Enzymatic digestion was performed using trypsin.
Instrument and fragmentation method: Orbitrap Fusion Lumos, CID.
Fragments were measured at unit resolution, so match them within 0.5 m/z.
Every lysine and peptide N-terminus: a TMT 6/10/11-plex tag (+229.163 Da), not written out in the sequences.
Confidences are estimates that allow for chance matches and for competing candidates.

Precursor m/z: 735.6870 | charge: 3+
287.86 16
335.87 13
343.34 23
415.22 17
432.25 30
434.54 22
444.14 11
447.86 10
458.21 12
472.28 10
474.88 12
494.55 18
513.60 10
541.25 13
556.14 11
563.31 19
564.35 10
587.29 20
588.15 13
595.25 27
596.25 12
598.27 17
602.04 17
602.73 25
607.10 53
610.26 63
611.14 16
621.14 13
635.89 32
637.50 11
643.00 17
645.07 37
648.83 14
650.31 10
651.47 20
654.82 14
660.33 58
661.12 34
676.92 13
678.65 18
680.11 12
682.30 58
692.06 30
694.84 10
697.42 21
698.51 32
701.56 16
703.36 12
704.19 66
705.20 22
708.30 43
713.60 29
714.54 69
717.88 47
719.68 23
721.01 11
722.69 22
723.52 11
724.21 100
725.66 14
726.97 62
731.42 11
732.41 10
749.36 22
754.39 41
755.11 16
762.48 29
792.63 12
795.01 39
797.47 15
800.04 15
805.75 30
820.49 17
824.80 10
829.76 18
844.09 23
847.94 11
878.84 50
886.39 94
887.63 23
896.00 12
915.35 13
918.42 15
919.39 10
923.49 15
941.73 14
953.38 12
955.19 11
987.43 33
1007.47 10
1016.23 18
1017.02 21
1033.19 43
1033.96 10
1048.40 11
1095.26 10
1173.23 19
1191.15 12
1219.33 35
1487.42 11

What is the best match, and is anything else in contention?
- LPSGIGYDWTGM[Oxidation]SYQER, 99%

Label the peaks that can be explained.
432.25 y3; 595.25 y4; 682.30 y5; 886.39 y7; 987.43 y8; 494.55 y8^2; 587.29 y9^2; 645.07 y10^2; 755.11 y12^2; 343.34 b1; 697.42 b5; 754.39 b6; 610.26 b9^2; 660.33 b10^2; 762.48 b12^2; 805.75 b13^2; 1016.23 b16^2; 651.47 b10-H2O^2; 415.22 y3-NH3 or y6^2; 596.25 y4+i

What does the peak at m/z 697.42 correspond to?
The m/z 697.42 peak is b5, meaning the first 5 residues (LPSGI), charge 1+.

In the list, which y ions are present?
y3, y4, y5, y7, y8, y9, y10 and y12.